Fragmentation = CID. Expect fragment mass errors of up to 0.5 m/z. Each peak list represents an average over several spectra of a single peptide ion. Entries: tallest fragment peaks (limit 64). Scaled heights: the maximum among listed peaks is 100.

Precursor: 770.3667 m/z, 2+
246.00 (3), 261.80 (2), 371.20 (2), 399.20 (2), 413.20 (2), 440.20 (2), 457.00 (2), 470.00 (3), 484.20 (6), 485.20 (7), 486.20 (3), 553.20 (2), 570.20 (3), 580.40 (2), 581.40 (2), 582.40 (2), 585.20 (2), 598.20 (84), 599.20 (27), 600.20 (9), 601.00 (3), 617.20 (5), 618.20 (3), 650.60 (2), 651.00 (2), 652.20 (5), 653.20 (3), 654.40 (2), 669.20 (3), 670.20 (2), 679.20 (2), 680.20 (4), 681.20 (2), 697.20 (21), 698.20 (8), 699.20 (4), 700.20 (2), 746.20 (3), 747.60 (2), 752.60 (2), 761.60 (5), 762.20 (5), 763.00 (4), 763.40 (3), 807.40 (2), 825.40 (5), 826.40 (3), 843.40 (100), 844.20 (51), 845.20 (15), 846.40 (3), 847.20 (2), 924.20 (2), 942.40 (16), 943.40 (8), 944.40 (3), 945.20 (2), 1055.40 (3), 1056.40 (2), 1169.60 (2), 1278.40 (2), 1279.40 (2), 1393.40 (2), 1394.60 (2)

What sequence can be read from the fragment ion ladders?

A precursor at m/z 770.3667 with charge 2+ means a neutral mass of 1538.719 Da.

y series, read from the C-terminus, starting from water plus a proton (19.018):
y(n) 399.20: +380.18 = a gap that this step does not resolve
y(n) 470.00: +70.80 = A
y(n) 617.20: +147.20 = F
y(n) 746.20: +129.00 = E
y(n) 843.40: +97.20 = P
y(n) 942.40: +99.00 = V
y(n) 1055.40: +113.00 = L/I
Delta (MH+ - last y): 484.33 = a gap that this step does not resolve

b series (read from the N-terminus; start 1.007, a proton):
b(n) 371.20: +370.19 = a gap that this step does not resolve
b(n) 485.20: +114.00 = N
b(n) 598.20: +113.00 = L/I
b(n) 697.20: +99.00 = V
b(n) 1278.40: +581.20 = a gap that this step does not resolve
b(n) 1393.40: +115.00 = D
Between the last b ion and the whole peptide (MH+ - H2O): 128.32 = K/Q

Given the precursor mass, the b ion at 1278.40 and the y ion at 399.20 break bonds that are 136.87 apart: H

So far the sequence reads <370.19>NLVPEFAHD(K/Q), with masses in place of the unread parts. L is written for L/I.

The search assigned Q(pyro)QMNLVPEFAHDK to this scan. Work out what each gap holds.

Gap 370.19 -> Q(pyro)QM (370.131)
Peptide mass: 1538.719 Da (calculated).

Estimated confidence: 0.99
Assignments: 399.20 y3, 470.00 y4, 617.20 y5, 746.20 y6, 843.40 y7, 942.40 y8, 1055.40 y9, 585.20 y10++, 651.00 y11++, 371.20 b3, 485.20 b4, 598.20 b5, 697.20 b6, 1278.40 b11, 1393.40 b12, 825.40 y7-H2O, 679.20 b6-H2O, 680.20 b6-NH3, 570.20 a5, 669.20 a6, 486.20 b4 iso1, 599.20 b5 iso1, 618.20 y5 iso1, 681.20 b6-NH3 iso1, 698.20 b6 iso1, 943.40 y8 iso1, 1056.40 y9 iso1, 1279.40 b11 iso1, 1394.60 b12 iso1